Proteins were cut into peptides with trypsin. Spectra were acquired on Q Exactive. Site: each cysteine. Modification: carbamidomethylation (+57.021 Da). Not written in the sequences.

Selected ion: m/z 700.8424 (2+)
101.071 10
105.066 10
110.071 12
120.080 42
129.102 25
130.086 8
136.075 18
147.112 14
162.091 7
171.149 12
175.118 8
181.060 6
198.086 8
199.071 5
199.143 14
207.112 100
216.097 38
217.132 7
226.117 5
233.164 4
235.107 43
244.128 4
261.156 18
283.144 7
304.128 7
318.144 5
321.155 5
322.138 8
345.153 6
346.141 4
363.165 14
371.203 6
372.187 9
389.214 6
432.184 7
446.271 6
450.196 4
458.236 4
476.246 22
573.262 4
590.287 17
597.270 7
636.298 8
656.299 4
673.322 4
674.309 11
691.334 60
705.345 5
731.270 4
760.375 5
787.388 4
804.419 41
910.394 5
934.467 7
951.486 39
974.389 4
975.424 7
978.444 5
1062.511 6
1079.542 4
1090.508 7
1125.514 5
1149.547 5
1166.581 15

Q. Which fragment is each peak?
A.
- y1 +K, 147.11
- y2 +N, 261.16
- y3 +Q, 389.21
- y4 +S, 476.25
- y5 +N, 590.29
- y6 +T, 691.33
- y7 +I, 804.42
- y8 +F, 951.49
- y9 +Q, 1079.54
- y10 +S, 1166.58
- b2 +SF, 235.11
- b3 +S, 322.14
- b4 +Q, 450.20
- b5 +F, 597.27
- y1-H2O, 129.10
- y1-NH3, 130.09
- y2-NH3, 244.13
- y3-H2O, 371.20
- y3-NH3, 372.19
- y4-H2O, 458.24
- y5-NH3, 573.26
- y6-H2O, 673.32
- y6-NH3, 674.31
- y7-NH3, 787.39
- y8-NH3, 934.47
- y9-NH3, 1062.51
- y10-NH3, 1149.55
- b3-H2O, 304.13
- b4-H2O, 432.18
- a2, 207.11
- internal-SQ-H2O, 198.09
- internal-SQ, 216.10
- internal-FSQ-H2O, 345.15
- internal-FSQ, 363.17
- Q immonium, 101.07
- F immonium, 120.08

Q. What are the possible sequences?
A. SFSQFITNSQNK (confidence 0.99)

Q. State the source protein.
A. Phosphatidylinositol-3-phosphatase SAC1 (MEDL_58254, A0A8S3UIQ5), residues 284 to 295.

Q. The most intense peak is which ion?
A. The m/z 207.112 peak is a2, meaning the first 2 residues (SF), charge 1+, minus CO.

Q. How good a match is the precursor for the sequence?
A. From the calculated m/z, 700.8439, an error of -2.1 ppm follows.

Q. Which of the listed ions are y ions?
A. y1, y2, y3, y4, y5, y6, y7, y8, y9 and y10.